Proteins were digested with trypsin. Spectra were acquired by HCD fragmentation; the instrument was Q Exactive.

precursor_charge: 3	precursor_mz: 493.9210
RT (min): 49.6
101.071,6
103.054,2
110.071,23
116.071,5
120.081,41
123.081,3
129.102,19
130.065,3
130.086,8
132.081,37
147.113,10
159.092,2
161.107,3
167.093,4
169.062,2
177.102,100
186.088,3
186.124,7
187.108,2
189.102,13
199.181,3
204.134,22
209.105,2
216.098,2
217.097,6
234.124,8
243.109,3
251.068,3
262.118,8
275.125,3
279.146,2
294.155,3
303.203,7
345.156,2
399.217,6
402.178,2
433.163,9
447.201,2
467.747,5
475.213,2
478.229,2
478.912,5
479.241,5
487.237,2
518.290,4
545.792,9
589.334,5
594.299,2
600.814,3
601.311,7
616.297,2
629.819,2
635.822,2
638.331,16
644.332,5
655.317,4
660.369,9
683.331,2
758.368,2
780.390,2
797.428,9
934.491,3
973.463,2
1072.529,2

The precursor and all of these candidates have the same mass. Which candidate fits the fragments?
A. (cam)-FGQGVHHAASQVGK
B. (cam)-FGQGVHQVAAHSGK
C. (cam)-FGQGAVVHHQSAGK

A
Matched b and y ions: 15 for A, 11 for B and 6 for C.

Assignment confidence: 0.85
Peak labels: y1 (147.113) | y2 (204.134) | y3 (303.203) | y5 (518.290) | y6 (589.334) | y7 (660.369) | y8 (797.428) | y8++ (399.217) | y9 (934.491) | y9++ (467.747) | y11++ (545.792) | y13++ (638.331) | b2 (262.118) | b4 (447.201) | b6 (683.331) | y1-H2O (129.102) | y1-NH3 (130.086) | y2-H2O (186.124) | y2-NH3 (187.108) | y12-H2O++ (600.814) | y12-NH3++ (601.311) | a1 (177.102) | a2 (234.124) | GQ internal (186.088) | HA internal (209.105) | SQ internal (216.098) | GQG internal (243.109) | HH internal (275.125) | GVH internal (294.155) | Q immonium (101.071) | H immonium (110.071) | F immonium (120.081)